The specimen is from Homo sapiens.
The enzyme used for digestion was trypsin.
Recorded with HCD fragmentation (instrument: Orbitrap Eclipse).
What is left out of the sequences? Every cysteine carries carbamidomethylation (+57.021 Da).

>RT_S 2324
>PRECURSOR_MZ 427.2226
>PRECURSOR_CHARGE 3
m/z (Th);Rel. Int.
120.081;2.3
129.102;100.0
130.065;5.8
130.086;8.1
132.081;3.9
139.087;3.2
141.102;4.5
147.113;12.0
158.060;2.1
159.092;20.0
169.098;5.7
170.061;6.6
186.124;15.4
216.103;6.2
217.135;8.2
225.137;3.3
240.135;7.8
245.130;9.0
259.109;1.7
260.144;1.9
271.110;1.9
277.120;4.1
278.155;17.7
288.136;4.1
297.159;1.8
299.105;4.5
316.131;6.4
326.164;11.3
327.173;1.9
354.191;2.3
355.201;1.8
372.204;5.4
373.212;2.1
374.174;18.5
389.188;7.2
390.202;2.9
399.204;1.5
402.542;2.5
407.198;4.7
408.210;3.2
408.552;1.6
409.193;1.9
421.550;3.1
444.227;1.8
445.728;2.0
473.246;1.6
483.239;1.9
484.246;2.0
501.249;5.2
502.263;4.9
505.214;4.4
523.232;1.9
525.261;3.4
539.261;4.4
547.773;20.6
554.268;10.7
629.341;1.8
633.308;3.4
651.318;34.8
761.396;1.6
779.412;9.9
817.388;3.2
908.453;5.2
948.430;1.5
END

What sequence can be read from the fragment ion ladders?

The precursor sits at m/z 427.2226 with charge 3+, so the neutral mass is 1278.646 Da.

y-ion ladder, read starting at the C-terminus, from H2O plus a proton (19.018):
y1 147.113: +128.095 = K
y2 278.155: +131.042 = M
y3 407.198: +129.043 = E
y4 554.268: +147.070 = F
y5 651.318: +97.050 = P
y6 779.412: +128.094 = K
y7 908.453: +129.041 = E
From the last y ion to the intact peptide (MH+): 371.20 = unidentified residues

From the N-terminus, the b series, with one proton (1.007) as its origin:
b2 186.124: +185.117 = possibly G + K (order not shown)
b3 372.204: +186.080 = W
b4 501.249: +129.045 = E
b5 629.341: +128.092 = K

From these steps alone: <gap 185.117>WEKPFEMK.

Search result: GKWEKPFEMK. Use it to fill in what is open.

185.117 Da is GK, whose residues add up to 185.116.
Total: 1278.643 Da calculated, 1278.646 Da from the precursor.

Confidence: 0.99
Explained peaks:
129.102	y1-H2O
651.318	y5
547.773	y8^2
159.092	imm W
374.174	internal PFE
278.155	y2
186.124	b2
147.113	y1
326.164	y5^2
554.268	y4
779.412	y6
245.130	internal PF
217.135	internal PF-CO
130.086	y1-NH3
389.188	y3-H2O
316.131	internal WE
169.098	b2-NH3
372.204	b3
501.249	b4
908.453	y7
407.198	y3
505.214	internal PFEM
539.261	y8-NH3^2
288.136	internal WE-CO
277.120	internal FE
633.308	y5-H2O
421.550	parent-NH3^3
120.081	imm F
354.191	b3-H2O
445.728	y7-H2O^2
483.239	b4-H2O
260.144	y2-H2O
629.341	b5
355.201	internal EKP
444.227	internal KWE
259.109	internal FE-H2O
761.396	y6-H2O